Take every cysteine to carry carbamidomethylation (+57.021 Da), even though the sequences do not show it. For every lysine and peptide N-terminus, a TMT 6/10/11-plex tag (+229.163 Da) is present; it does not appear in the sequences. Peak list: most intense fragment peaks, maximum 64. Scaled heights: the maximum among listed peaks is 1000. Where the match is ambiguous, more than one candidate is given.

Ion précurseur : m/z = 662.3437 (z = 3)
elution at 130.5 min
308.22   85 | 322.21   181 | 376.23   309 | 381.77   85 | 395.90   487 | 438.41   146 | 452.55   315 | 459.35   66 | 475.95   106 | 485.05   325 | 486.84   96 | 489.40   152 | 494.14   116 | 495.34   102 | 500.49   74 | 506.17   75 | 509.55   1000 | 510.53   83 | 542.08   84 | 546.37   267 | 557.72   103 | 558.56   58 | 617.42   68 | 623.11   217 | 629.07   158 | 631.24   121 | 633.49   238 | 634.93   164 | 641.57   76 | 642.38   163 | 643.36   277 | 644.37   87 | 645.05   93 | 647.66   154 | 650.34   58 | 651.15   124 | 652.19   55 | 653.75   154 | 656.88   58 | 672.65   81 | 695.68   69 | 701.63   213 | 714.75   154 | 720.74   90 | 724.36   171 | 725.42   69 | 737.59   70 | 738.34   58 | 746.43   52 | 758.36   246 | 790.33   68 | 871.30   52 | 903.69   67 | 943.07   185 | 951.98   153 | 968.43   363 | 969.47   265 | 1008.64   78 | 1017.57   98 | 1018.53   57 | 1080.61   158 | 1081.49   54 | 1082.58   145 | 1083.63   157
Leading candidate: EFHFLNPFTEATFR (confidence 99%)
Calculated mass: 1984.0046 Da
Mass error: +2.4 ppm
Explained intensity: 46%
Bond coverage: 9 of 13
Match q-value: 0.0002
Organism: Paratrimastix pyriformis
Measured neutral mass: 1984.009 Da
Order not shown by the fragments: E1-F2, T9-E10, A11-T12, F13-R14
Peak identities:
m/z 509.55: b6++
m/z 395.90: b4++
m/z 968.43: y8
m/z 485.05: y8++
m/z 452.55: b5++
m/z 643.36: b3
m/z 969.47: y8 isotope
m/z 322.21: y2
m/z 724.36: y6
m/z 1082.58: y9
m/z 631.24: b8++
m/z 494.14: y4 or y12+++
m/z 557.72: b7++
m/z 1017.57: b6
m/z 644.37: b3 isotope
m/z 542.08: y9++
m/z 506.17: b2
m/z 725.42: y6 isotope
m/z 790.33: b4
m/z 1018.53: b6 isotope
m/z 746.43: b10++
m/z 871.30: y7

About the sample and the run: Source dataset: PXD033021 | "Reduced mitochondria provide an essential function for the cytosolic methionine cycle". Taxon: Paratrimastix pyriformis. The sample: material: cells; tmt channels: differential centrifugation subcellular fractions (LOPIT). Enzyme used for proteolysis: trypsin. Mass spectrometer Orbitrap Fusion, fragmentation CID. Expect fragment mass errors of up to 0.5 m/z.